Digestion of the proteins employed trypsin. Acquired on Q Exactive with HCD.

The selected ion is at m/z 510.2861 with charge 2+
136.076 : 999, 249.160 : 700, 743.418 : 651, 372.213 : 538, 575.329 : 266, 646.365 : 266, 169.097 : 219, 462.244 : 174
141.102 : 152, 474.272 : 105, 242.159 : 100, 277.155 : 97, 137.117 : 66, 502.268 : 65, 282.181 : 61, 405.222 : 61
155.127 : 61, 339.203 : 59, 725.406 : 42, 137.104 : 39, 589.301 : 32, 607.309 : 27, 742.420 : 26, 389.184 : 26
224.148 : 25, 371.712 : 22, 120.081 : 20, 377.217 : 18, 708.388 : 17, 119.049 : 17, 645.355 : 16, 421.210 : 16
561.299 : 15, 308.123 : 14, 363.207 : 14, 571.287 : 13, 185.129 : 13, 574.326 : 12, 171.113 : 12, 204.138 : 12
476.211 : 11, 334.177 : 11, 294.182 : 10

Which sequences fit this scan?
YLPALGYSK(+8.01) (near certain)

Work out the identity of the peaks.
136.076 (immonium Y); 249.160 (a2); 743.418 (y7); 372.213 (y7++); 575.329 (y5); 646.365 (y6); 169.097 (int(PA)); 462.244 (y4); 141.102 (int(PA-CO)); 242.159 (y2); 277.155 (b2); 137.117 (y1-H2O); 502.268 (int(PALGY)); 282.181 (int(LPA)); 405.222 (y3); 155.127 (y1); 339.203 (int(PALG)); 725.406 (y7-H2O); 589.301 (int(PALGYS)); 224.148 (y2-H2O); 421.210 (int(LGYS)); 308.123 (int(GYS)); 363.207 (y7-H2O++); 185.129 (int(AL)); 171.113 (int(LG)); 334.177 (int(LGY))

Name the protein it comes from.
Tyrosine--tRNA ligase, cytoplasmic (YARS1, P54577), residues 198 to 206.

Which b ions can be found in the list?
b2.

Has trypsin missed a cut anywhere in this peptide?
No, none.

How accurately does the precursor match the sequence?
Using the theoretical m/z of 510.2862, one obtains an error of -0.2 ppm.